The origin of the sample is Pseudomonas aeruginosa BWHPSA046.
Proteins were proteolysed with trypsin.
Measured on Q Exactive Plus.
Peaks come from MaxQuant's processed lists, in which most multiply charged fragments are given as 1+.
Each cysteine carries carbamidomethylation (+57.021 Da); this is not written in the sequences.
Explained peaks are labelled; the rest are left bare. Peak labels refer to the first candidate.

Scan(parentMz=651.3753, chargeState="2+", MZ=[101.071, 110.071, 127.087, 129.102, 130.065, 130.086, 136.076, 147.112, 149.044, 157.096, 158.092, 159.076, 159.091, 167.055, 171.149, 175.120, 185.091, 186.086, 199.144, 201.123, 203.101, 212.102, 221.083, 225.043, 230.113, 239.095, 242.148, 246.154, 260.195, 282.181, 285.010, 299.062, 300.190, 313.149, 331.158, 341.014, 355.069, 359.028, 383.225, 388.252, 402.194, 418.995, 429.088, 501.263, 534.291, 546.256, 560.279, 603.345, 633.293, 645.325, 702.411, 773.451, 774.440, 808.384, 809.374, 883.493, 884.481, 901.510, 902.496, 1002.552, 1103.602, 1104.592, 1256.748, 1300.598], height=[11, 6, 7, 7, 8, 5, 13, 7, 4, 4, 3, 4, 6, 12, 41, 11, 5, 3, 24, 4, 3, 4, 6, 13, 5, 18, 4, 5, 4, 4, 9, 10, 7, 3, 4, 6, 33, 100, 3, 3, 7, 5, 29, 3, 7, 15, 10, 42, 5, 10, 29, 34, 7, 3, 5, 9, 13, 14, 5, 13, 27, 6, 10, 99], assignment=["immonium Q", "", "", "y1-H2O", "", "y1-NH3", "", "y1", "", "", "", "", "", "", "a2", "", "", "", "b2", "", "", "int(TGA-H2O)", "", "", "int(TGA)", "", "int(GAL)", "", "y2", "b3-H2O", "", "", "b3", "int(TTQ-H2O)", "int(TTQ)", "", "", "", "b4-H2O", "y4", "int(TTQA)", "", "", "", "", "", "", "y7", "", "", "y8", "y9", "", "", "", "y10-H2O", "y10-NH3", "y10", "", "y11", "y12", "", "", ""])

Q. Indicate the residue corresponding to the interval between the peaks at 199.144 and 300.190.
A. With a residue mass of 101.048, threonine (T) matches the gap of 101.046.

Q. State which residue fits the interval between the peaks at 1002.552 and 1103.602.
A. The gap comes to 101.050. The residue that fits is threonine (T), residue mass 101.048.

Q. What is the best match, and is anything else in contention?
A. VVTTQAVGGTGALK
Chance of being right: 99%